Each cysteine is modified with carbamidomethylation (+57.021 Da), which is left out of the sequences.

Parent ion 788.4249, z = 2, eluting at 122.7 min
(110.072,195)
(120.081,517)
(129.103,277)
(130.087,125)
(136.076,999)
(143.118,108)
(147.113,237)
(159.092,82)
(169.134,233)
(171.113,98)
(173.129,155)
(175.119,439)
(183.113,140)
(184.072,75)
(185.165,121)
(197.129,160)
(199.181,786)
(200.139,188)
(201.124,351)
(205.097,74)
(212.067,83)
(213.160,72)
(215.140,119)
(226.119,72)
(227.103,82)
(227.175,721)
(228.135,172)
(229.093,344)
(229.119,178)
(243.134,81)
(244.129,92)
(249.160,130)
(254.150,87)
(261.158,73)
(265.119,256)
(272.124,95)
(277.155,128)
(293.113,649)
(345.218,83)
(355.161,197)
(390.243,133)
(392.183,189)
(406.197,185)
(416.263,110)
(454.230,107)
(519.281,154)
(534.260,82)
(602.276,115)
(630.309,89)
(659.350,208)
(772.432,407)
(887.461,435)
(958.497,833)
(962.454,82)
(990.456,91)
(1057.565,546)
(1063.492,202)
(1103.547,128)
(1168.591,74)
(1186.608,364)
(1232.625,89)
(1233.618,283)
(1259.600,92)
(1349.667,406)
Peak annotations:
- 175.12: y1 +R
- 416.26: y3 +QI
- 659.35: y5 +NE
- 772.43: y6 +L
- 887.46: y7 +D
- 958.50: y8 +A
- 1057.57: y9 +V
- 1186.61: y10 +E
- 1349.67: y11 +Y
- 227.18: b2 +IL
- 390.24: b3 +Y
- 519.28: b4 +E
- 1168.59: y10-H2O
- 199.18: a2
- 143.12: internal VA-CO
- 171.11: internal VA
- 200.14: internal LN-CO
- 201.12: internal EV-CO
- 228.14: internal LN
- 229.12: internal EV
- 249.16: internal LY-CO
- 265.12: internal YE-CO
- 277.16: internal LY
- 293.11: internal YE
- 392.18: internal YEV
- 406.20: internal LYE
- 136.08: immonium Y
Ranked matches:
#1 ILYEVADLNEQIR [almost certain, 99%]
Formula: C70H114N18O23 | Theoretical neutral mass: 1574.8304 Da | Explained intensity: 64% | Cleavages seen: 9 of 12 | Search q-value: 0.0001 | From protein: Probable dynactin subunit 2 (dnc-2, Q09248) | Protein's organism: Caenorhabditis elegans | Neutral mass: 1574.835 Da | Stretches of unproven order: N9-E10, Q11-I12

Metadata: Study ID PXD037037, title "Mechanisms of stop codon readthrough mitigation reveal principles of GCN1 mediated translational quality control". The study covers Caenorhabditis elegans and Homo sapiens. The study examines how metazoan cells clear proteins made by stop codon readthrough into the 3′UTR, involving the BAG6 chaperone complex and the ribosome collision sensor GCN1. Proteomics covers affinity pull-downs (GFP-Trap interactome and mRNA pull-down of a YFP reporter) from C. elegans and samples from human HEK293 cells. Protease used: trypsin. The instrument in this experiment was Q Exactive HF; ions were fragmented by HCD.